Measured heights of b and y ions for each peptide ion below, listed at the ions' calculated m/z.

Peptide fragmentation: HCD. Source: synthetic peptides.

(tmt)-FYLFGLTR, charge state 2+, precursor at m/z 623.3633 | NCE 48
175.1190 789 y1
276.1666 120 y2
377.2386 729 b1
389.2507 70 y3
446.2722 150 y4
540.3019 999 b2
593.3406 130 y5
653.3860 709 b3
706.4246 80 y6
800.4544 230 b4
857.4759 250 b5
869.4880 90 y7

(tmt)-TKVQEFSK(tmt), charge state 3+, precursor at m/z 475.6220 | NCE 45
376.2757 509 y1
459.3128 999 b2
463.3078 579 y2
558.3813 170 b3
610.3762 230 y3
686.4398 40 b4
739.4188 90 y4

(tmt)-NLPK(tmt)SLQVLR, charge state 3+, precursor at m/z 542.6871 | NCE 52
175.1190 789 y1
288.2030 80 y2
344.2131 999 b1
387.2714 90 y3
456.3076 240 b4 2+
457.2972 470 b2
499.8236 270 b5 2+
515.3300 40 y4
554.3500 30 b3
556.3656 110 b6 2+
585.3820 30 y8 2+
620.3949 60 b7 2+
628.4141 60 y5
715.4461 80 y6
998.6399 30 b5

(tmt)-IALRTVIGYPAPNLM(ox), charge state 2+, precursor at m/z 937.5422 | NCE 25
166.0532 60 y1
279.1373 170 y2
343.2543 130 b1
393.1802 20 y3
414.2914 50 b2
490.2330 999 y4
527.3754 40 b3
561.2701 30 y5
608.8844 70 b9 2+
657.4108 50 b10 2+
658.3229 559 y6
683.4766 30 b4
692.9293 200 b11 2+
741.4557 30 b12 2+
798.4772 270 b13 2+
821.3862 50 y7
855.0192 460 b14 2+
878.4077 140 y8
883.5927 70 b6
991.4918 30 y9
996.6767 230 b7
1053.6982 40 b8
1216.7615 300 b9
1384.8514 220 b11

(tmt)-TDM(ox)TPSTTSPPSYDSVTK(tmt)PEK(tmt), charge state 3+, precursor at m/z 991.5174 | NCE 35
331.2179 90 b1
376.2757 320 y1
446.2448 519 b2
480.3181 90 y4 2+
505.3183 40 y2
530.8420 160 y5 2+
580.3762 40 y6 2+
593.2802 100 b3
602.3711 999 y3
623.8922 549 y7 2+
681.4056 50 y8 2+
694.3279 270 b4
762.9373 50 y9 2+
806.4534 20 y10 2+
854.9797 130 y11 2+
878.4127 50 b6
903.5061 809 y12 2+
947.0221 130 y13 2+
959.6290 160 y4
979.4604 40 b7
997.5460 60 y14 2+
1048.0698 40 y15 2+
1060.6766 230 y5
1080.5081 80 b8
1140.1122 200 y17 2+
1159.7451 50 y6
1167.5400 200 b9
1186.0906 40 b18 2+
1246.7771 170 y7
1361.8041 100 y8
1524.8674 50 y9
1611.8994 60 y10
1708.9521 140 y11
1726.7679 30 b14
1806.0049 140 y12
1893.0370 30 y13

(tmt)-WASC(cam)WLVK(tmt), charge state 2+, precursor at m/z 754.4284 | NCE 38
376.2757 999 y1
416.2495 519 b1
475.3441 440 y2
487.2866 300 b2
574.3187 190 b3
588.4282 260 y3
734.3493 290 b4
774.5075 220 y4
920.4286 230 b5
934.5381 100 y5
1021.5702 160 y6
1033.5127 270 b6
1092.6073 220 y7
1132.5811 170 b7

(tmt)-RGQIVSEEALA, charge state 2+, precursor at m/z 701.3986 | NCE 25
203.1390 80 y2
274.1761 20 y3
386.2713 10 b1
392.2556 40 b5 2+
435.7716 10 b6 2+
500.2929 80 b7 2+
564.8141 330 b8 2+
600.3327 939 b9 2+
656.8748 999 b10 2+
684.4354 20 b4
783.5038 30 b5
999.5784 10 b7
1128.6211 30 b8
1199.6582 60 b9

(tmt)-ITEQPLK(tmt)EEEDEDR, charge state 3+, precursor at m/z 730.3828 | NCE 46
175.1190 999 y1
290.1459 390 y2
343.2543 350 b1
419.1885 430 y3
444.3019 230 b2
534.2155 120 y4
573.3445 330 b3
634.9026 10 b7 2+
663.2580 70 y5
701.4031 210 b4
744.8726 10 y10 2+
792.3006 70 y6
911.5400 30 b6
921.3432 40 y7
1488.7379 20 y10

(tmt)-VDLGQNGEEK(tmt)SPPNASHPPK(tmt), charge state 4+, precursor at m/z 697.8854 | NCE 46
237.1679 120 y2 2+
285.6943 130 y3 2+
329.2386 120 b1
376.2757 849 y1
444.2656 480 b2
473.3285 999 y2
557.3496 160 b3
570.3813 460 y3
587.3325 10 y9 2+
614.3711 160 b4
742.4297 160 b5
764.9222 100 b10 2+
808.4382 80 b11 2+
856.4726 70 b6
913.4941 40 b7
962.5125 30 b14 2+
1041.5470 20 b16 2+
1042.5366 70 b8
1171.5792 50 b9